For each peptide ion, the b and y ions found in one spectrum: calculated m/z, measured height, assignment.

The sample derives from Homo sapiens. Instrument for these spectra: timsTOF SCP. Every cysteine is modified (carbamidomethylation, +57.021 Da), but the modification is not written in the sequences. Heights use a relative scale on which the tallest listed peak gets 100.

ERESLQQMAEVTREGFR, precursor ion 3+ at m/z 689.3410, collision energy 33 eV
372.1878 93 "b6++"
415.1936 36 "b3"
432.7379 72 "y7++"
436.2170 79 "b7++"
508.2514 63 "y4"
532.7778 42 "y9++"
598.2980 100 "y10++"
615.3097 65 "b5"
662.3273 90 "y11++"
726.3566 83 "y12++"
743.3682 19 "b6"
826.4147 66 "y14++"
844.4070 87 "b14++"
871.4268 44 "b7"
872.9178 20 "b15++"
890.9360 64 "y15++"
946.4520 69 "b16++"
1073.5044 51 "b9"

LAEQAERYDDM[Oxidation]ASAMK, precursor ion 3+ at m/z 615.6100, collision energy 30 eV
278.1533 52 "y2"
314.1711 31 "b3"
399.7089 9 "b7++"
436.2224 27 "y4"
442.2296 37 "b4"
513.2667 46 "b5"
538.7540 45 "b9++"
596.2675 60 "b10++"
602.2603 32 "y10++"
642.3093 16 "b6"
654.2949 30 "y6"
666.7816 45 "y11++"
702.3001 23 "y12++"
766.3294 100 "y13++"
769.3219 13 "y7"
784.3383 43 "b14++"
798.4105 44 "b7"
830.8507 66 "y14++"
866.3693 38 "y15++"
961.4738 22 "b8"
1191.5277 4 "b10"

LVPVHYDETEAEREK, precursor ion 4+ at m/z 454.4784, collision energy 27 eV
431.7169 42 "y7++"
432.2565 57 "y3"
553.7516 63 "y9++"
561.2991 51 "y4"
632.3362 89 "y5"
635.2833 45 "y10++"
703.8127 54 "y11++"
753.3470 47 "y12++"
761.3788 100 "y6"
862.4265 23 "y7"
1106.4960 48 "y9"
1269.5593 31 "y10"

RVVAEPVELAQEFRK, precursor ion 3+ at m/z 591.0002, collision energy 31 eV
303.2139 21 "y2"
326.6925 26 "b6++"
354.1954 32 "y5++"
355.2452 19 "b3"
376.2267 29 "b7++"
389.7140 38 "y6++"
426.2823 30 "b4"
440.7480 32 "b8++"
446.2560 46 "y7++"
450.2823 13 "y3"
497.2900 25 "b9++"
510.7773 26 "y8++"
555.3250 100 "b5"
579.3250 19 "y4"
608.8379 5 "y10++"
652.3777 23 "b6"
707.3835 25 "y5"
751.4461 25 "b7"
778.4206 20 "y6"
880.4887 11 "b8"
891.5047 21 "y7"
993.5728 8 "b9"
1020.5472 11 "y8"
1119.6157 16 "y9"
1321.7111 2 "b12"

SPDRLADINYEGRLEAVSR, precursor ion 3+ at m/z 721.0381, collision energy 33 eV
432.2565 100 "y4"
444.2565 53 "y8++"
456.2201 47 "b4"
561.2991 41 "y5"
637.8042 76 "b11++"
647.3309 67 "y11++"
703.8730 87 "y12++"
755.3682 34 "b7"
887.5057 26 "y8"
950.4816 49 "b17++"

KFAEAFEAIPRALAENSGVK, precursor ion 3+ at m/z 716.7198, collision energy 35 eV
571.3198 61 "y11++"
663.3804 95 "y13++"
704.3574 42 "y7"
727.9017 95 "y14++"
801.4359 100 "y15++"
823.3985 52 "b7"
836.9545 84 "y16++"
879.9623 41 "b16++"
901.4758 66 "y17++"
936.9943 51 "y18++"
1001.5233 67 "b19++"
1010.5286 47 "y19++"
1325.7535 60 "y13"

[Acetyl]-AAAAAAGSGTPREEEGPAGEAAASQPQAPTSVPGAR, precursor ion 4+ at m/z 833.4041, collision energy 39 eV
256.1292 27 "b3"
327.1663 59 "b4"
392.7192 29 "y8++"
398.2034 57 "b5"
400.2303 27 "y4"
428.2378 33 "y9++"
469.2405 59 "b6"
499.2987 42 "y5"
526.2620 23 "b7"
540.7935 100 "y11++"
577.2834 28 "b13++"
586.3307 22 "y6"
604.8228 38 "y12++"
613.2940 16 "b8"
648.3387 24 "y13++"
670.3155 14 "b9"
687.3784 28 "y7"
719.3759 33 "y15++"
771.3632 24 "b10"
784.4312 57 "y8"
855.4683 34 "y9"
931.9714 39 "y20++"
983.5269 26 "y10"
1080.5796 17 "y11"
1089.5248 13 "y23++"
1208.6382 14 "y12"

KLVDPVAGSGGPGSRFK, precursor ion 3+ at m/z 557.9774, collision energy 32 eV
326.7050 83 "b6++"
341.2547 78 "b3"
362.2236 82 "b7++"
374.7086 90 "y7++"
434.2504 58 "b9++"
446.7354 88 "y9++"
450.2823 21 "y3"
456.2816 66 "b4"
475.2462 70 "y10++"
491.2718 63 "b11++"
510.7647 82 "y11++"
553.3344 54 "b5"
560.2989 75 "y12++"
594.3358 63 "y5"
608.8253 84 "y13++"
652.4028 74 "b6"
666.3387 100 "y14++"
691.3886 69 "y6"
715.8730 74 "y15++"
723.4399 7 "b7"
748.4100 42 "y7"
780.4614 43 "b8"
805.4315 51 "y8"
892.4636 29 "y9"
949.4850 17 "y10"
981.5364 32 "b11"
1020.5221 31 "y11"

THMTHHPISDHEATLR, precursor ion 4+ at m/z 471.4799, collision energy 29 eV
239.1139 69 "b2"
288.2030 52 "y2"
363.6983 63 "y6++"
370.1544 43 "b3"
373.1636 4 "b6++"
389.2507 73 "y3"
421.2118 50 "y7++"
460.2878 47 "y4"
464.7278 46 "y8++"
471.2020 50 "b4"
521.2698 58 "y9++"
521.7480 51 "b9++"
569.7962 80 "y10++"
579.2615 44 "b10++"
589.3304 100 "y5"
608.2609 65 "b5"
726.3893 79 "y6"
745.3199 38 "b6"
822.8992 38 "y14++"
841.4163 21 "y7"
842.3726 4 "b7"
928.4483 29 "y8"

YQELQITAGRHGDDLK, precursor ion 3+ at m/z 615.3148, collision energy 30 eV
260.1969 71 "y2"
292.1292 62 "b2"
375.2238 99 "y3"
421.1718 67 "b3"
534.2559 71 "b4"
547.2722 53 "y5"
591.8149 71 "y11++"
655.8442 71 "y12++"
662.3144 44 "b5"
684.3311 64 "y6"
712.3862 72 "y13++"
775.3985 39 "b6"
776.9075 100 "y14++"
840.9368 81 "y15++"
968.4908 51 "y9"
1069.5385 19 "y10"

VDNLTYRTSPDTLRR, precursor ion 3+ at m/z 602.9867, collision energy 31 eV
273.1795 66 "y4++"
329.1456 35 "b3"
379.2194 9 "y6++"
473.2592 71 "y8++"
545.3518 38 "y4"
632.8415 45 "y10++"
660.3787 57 "y5"
683.3653 75 "y11++"
739.9073 29 "y12++"
757.4315 23 "y6"
796.9288 100 "y13++"
816.9207 58 "b14++"
854.4423 42 "y14++"
945.5112 24 "y8"
963.4894 25 "b8"
1050.5215 31 "b9"

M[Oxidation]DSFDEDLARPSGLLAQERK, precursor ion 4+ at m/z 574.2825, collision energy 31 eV
263.0696 65 "b2"
303.2139 23 "y2"
316.1797 28 "y5++"
350.1017 34 "b3"
372.7218 36 "y6++"
432.2565 62 "y3"
497.1701 43 "b4"
501.2906 47 "y9++"
549.8170 66 "y10++"
560.3151 68 "y4"
612.1970 16 "b5"
627.8675 24 "y11++"
631.3522 100 "y5"
663.3860 56 "y12++"
719.3012 77 "b13++"
719.9281 32 "y13++"
741.2396 32 "b6"
744.4363 18 "y6"
775.8432 47 "b14++"
777.4415 59 "y14++"
841.9628 57 "y15++"
856.2665 34 "b7"
899.4763 38 "y16++"
914.5418 29 "y8"
969.3506 24 "b8"
1098.6266 30 "y10"